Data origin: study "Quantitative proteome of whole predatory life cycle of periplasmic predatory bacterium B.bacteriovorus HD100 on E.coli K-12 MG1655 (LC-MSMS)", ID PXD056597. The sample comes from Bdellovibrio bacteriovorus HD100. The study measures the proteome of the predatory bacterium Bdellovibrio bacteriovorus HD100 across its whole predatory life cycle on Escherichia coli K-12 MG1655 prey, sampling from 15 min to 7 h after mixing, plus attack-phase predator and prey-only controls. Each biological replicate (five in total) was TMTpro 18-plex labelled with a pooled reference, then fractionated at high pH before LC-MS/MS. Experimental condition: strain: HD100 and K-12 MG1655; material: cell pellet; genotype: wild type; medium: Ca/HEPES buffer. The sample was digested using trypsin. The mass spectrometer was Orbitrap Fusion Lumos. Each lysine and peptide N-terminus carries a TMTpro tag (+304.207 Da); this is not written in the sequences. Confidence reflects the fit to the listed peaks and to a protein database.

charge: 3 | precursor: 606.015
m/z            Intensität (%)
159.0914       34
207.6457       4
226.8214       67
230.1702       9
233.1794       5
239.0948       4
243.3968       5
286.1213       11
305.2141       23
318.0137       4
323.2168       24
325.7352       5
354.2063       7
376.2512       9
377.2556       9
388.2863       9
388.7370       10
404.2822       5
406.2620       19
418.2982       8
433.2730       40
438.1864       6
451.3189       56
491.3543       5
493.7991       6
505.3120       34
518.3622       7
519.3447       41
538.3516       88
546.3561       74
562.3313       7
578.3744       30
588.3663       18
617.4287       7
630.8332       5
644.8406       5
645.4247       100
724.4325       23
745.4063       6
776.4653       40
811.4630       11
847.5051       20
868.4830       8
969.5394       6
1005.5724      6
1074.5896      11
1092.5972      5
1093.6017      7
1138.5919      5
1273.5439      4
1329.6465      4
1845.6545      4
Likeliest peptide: QIVMATGSWSK
How sure: 0.75
Other possibilities: QLVMATGSWSK (prob. 0.20)
I/L variants: identical fragment masses.
Observed mass: 1815.023 Da
Peak labels, taking the likeliest candidate:
159.0914: W immonium
305.2141: tag ion
354.2063: y3-NH3++
433.2730: b1
451.3189: y1
518.3622: a2
538.3516: y2
546.3561: b2
617.4287: a3
645.4247: b3
724.4325: y3
776.4653: b4
811.4630: y4
847.5051: b5
868.4830: y5
969.5394: y6
1005.5724: b7
1074.5896: b8-H2O
1092.5972: b8
1093.6017: b8 13C